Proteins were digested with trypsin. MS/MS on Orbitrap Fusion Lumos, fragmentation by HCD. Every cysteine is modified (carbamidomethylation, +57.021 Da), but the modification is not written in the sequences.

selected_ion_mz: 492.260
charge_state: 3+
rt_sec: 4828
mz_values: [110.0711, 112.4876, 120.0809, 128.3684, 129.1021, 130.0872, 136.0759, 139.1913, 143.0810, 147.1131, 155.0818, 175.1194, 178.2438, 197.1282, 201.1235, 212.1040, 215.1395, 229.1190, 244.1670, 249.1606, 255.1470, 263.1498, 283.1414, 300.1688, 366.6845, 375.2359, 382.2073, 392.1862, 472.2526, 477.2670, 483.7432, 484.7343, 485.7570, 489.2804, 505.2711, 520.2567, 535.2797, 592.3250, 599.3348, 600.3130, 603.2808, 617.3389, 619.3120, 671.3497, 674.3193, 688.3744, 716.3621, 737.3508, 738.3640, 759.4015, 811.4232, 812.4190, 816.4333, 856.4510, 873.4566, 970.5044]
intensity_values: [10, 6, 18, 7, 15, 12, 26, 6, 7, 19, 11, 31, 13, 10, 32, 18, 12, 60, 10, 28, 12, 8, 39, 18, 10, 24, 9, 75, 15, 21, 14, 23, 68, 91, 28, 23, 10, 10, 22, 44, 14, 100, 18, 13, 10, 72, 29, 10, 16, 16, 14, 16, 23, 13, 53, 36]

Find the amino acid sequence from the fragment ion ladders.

The precursor is at m/z 492.260, its charge is 3+, and its neutral mass is 1473.758 Da.

y ions in order from the C-terminus, measured from water plus a proton (19.018):
y1 175.1194: +156.1016 = R
y3 375.2359: +200.1165 = perhaps L/I + S, or T + V (order unknown)
y4 489.2804: +114.0445 = N
y5 617.3389: +128.0585 = Q
y6 688.3744: +71.0355 = A
y? 816.4333: +128.0589 = perhaps Q, or A + G (order unknown)
y? 873.4566: +57.0233 = G
y? 970.5044: +97.0478 = P
What remains between the final y ion and the whole peptide (MH+)? 504.26 = a gap, left open

b series from the N-terminal end, starting value H+ (1.007):
b2 229.1190: +228.1117 = perhaps D + L/I, or E + V, or M + P (order unknown)
b3 392.1862: +163.0672 = Y
b4 505.2711: +113.0849 = L/I
b? 716.3621: +211.0910 = perhaps N + P (order unknown)

Across the two ladders, b 716.3621 to the complement of y 816.4333: 57.02 = G
Across the two ladders, b 716.3621 to the complement of y 688.3744: 71.04 = A

Combined: [gap 228.1117]YLPGGAAQN[gap 200.1165]R. These steps give only the mass of each gap. L is written for L/I.

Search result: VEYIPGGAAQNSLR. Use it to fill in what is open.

Gap 228.1117 -> VE (228.111)
Gap 200.1165 -> SL (200.116)
Its calculated mass is 1473.758 Da, and the precursor gives 1473.758.

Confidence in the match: very high, 99%
Ion assignments: 617.3389 y5, 489.2804 y4, 392.1862 b3, 688.3744 y6, 485.7570 y10++, 229.1190 b2, 873.4566 y9, 600.3130 y5-NH3, 283.1414 internal-PGGA, 970.5044 y10, 201.1235 a2, 175.1194 y1, 716.3621 b7, 505.2711 b4, 136.0759 Imm-Y, 375.2359 y3, 816.4333 y8, 300.1688 y5-H2O++, 212.1040 internal-PGG, 472.2526 y4-NH3, 671.3497 y6-NH3, 155.0818 internal-PG, 143.0810 internal-AA